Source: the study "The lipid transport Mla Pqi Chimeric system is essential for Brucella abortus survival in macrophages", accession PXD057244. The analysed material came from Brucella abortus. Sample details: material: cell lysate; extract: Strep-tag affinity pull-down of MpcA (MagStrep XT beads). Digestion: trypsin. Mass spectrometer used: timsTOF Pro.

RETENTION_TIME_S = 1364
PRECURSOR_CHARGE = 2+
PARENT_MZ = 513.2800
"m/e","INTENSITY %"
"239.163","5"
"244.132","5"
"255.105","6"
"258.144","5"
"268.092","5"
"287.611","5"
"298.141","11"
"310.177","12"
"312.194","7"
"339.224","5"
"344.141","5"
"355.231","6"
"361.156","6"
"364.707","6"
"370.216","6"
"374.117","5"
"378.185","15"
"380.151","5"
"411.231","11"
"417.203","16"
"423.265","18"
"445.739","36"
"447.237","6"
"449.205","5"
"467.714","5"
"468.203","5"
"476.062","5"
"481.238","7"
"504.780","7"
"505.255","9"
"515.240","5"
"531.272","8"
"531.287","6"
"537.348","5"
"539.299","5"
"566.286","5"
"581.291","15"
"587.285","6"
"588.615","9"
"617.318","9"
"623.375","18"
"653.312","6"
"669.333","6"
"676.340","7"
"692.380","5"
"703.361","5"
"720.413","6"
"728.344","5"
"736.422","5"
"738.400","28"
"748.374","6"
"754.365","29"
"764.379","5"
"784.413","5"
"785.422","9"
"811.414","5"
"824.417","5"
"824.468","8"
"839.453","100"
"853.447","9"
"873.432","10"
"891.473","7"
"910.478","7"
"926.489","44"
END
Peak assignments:
310.18: y2+
423.27: y3+
623.38: y5+
312.19: y5++
738.40: y6+
839.45: y7+
926.49: y8+
411.23: y7-H2O++
Peptide call: VSTN[+0.9840]SILYK (confidence 0.99)
Modifications: deamidation on N4
Monoisotopic mass: 1024.5441 Da
Error: +1.3 ppm
Intensity explained: 36%
Backbone bonds with an ion: 6 of 8
Protein match: C-type lysozyme inhibitor domain-containing protein (BruAb1_0462, Q57ES7)
Taxon: Brucella abortus
Neutral mass: 1024.545 Da
Stretches of unproven order: S5-I6, Y8-K9